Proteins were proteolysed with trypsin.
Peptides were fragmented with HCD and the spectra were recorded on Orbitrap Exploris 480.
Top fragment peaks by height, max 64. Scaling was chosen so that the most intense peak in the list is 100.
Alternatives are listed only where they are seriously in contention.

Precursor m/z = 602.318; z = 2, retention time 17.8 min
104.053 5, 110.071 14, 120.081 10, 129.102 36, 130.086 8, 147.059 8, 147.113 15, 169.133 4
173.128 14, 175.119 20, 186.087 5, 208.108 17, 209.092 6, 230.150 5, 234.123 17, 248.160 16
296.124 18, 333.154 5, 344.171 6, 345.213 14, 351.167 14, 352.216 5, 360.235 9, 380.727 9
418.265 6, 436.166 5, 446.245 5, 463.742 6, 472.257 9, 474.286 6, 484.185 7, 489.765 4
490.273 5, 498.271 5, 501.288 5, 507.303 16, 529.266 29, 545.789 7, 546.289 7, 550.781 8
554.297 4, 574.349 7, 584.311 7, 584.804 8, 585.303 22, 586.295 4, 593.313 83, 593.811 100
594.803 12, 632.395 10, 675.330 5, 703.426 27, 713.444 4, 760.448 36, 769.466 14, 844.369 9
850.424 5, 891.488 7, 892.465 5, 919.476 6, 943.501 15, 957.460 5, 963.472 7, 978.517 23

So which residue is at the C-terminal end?
That is lysine (K).

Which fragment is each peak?
147.113 → y1 +K
360.235 → y3 +GR
507.303 → y4 +F
703.426 → y6 +PV
352.216 → y6 2+
760.448 → y7 +G
380.727 → y7 2+
891.488 → y8 +M
446.245 → y8 2+
978.517 → y9 +S
489.765 → y9 2+
529.266 → b10 2+
129.102 → y1-H2O
130.086 → y1-NH3
490.273 → y4-NH3
208.108 → b2-H2O
209.092 → b2-NH3
296.124 → b3-NH3
484.185 → b5-NH3
593.313 → precursor-H2O 2+
593.811 → precursor-NH3 2+
104.053 → M immonium
120.081 → F immonium

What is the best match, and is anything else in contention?
QPSMGPVFGRK - confident

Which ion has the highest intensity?
The peak at m/z 593.811 is assigned to precursor-NH3 2+, which represents the whole peptide after loss of ammonia.

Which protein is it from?
Formate--tetrahydrofolate ligase (fhs, B2UN63), residues 100 to 110.

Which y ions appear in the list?
y1, y3, y4, y6, y7, y8 and y9.

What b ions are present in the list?
b10.